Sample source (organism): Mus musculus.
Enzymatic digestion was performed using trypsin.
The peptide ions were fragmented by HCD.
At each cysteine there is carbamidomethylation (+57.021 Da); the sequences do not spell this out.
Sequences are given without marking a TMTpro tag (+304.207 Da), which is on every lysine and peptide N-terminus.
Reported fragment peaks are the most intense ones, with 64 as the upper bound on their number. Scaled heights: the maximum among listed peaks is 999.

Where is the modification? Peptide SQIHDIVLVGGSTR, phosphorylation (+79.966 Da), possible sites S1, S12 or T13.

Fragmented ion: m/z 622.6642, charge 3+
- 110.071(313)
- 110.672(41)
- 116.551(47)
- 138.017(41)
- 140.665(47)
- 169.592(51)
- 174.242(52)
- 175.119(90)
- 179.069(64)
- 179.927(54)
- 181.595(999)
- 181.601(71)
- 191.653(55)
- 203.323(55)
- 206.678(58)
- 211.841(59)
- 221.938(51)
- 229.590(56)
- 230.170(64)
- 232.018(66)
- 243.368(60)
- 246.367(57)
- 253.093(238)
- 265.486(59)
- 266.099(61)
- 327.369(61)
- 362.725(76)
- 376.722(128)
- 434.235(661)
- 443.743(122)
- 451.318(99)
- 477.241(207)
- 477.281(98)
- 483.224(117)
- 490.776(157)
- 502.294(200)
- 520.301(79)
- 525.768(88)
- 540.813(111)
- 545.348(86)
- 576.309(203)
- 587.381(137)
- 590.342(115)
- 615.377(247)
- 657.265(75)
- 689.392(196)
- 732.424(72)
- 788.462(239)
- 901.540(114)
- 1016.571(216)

There is a fit between y5 at 477.241, y8 at 788.462 and y10 at 1016.571 and S1, and none between y5 at 477.241, y8 at 788.462 and y10 at 1016.571 and S12. The ion evidence from y5 at 477.241, y8 at 788.462 and y10 at 1016.571 matches a modified S1 and not a modification on T13. Answer: S1 (S(+79.97)QIHDIVLVGGSTR).

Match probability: 99%
Fragment assignments:
| m/z | ion |
|---|---|
| 434.235 | b5-98^2 |
| 110.071 | Imm-H |
| 615.377 | b3-98 |
| 788.462 | y8 |
| 253.093 | internal HD |
| 1016.571 | y10 |
| 477.241 | y5 |
| 576.309 | y6 |
| 502.294 | b2-98 |
| 689.392 | y7 |
| 490.776 | b6-98^2 |
| 376.722 | b4-98^2 |
| 483.224 | b5^2 |
| 901.540 | y9 |
| 175.119 | y1 |